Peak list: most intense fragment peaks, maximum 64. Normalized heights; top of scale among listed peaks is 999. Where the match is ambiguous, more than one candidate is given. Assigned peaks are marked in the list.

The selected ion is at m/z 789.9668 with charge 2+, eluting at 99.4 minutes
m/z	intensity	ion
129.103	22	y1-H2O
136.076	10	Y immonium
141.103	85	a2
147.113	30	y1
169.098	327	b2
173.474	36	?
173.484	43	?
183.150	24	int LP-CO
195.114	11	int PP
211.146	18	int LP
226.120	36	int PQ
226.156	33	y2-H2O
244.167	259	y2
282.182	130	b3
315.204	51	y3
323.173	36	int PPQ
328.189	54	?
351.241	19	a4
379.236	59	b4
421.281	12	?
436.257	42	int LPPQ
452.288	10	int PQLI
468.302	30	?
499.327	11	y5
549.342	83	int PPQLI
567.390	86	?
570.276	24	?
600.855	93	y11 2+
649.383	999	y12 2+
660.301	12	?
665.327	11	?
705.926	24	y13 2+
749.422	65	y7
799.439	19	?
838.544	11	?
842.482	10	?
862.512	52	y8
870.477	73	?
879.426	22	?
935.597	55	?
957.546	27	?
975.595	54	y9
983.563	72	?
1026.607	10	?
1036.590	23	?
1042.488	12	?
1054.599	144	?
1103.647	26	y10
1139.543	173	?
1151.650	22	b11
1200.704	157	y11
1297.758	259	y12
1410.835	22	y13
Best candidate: PALPPQLISYALAPK - 99%
Mods: none | Molecular formula: C76H123N17O19 | Calculated mass: 1577.9181 Da | Precursor error: +0.6 ppm | Explained intensity: 76% | Protein: Elongation factor G (DVU_0881, Q72DP8) | Taxon: Nitratidesulfovibrio vulgaris | Residues the ladder does not order: P1-A2, S9-Y10

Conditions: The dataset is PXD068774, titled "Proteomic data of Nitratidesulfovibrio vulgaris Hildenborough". The sample material stems from Nitratidesulfovibrio vulgaris str. Hildenborough. The sample: strain: Hildenborough DSM 644; material: whole cell pellet; treatment: no sulfamethoxazole; dose: 0 µM; medium: hydrogen, acetate, sulfate; time: day 31, late stationary phase; extract: tryptic digest of crude extract. The peptides come from proteins digested with trypsin. Fragmentation by HCD; spectra measured on Orbitrap Fusion.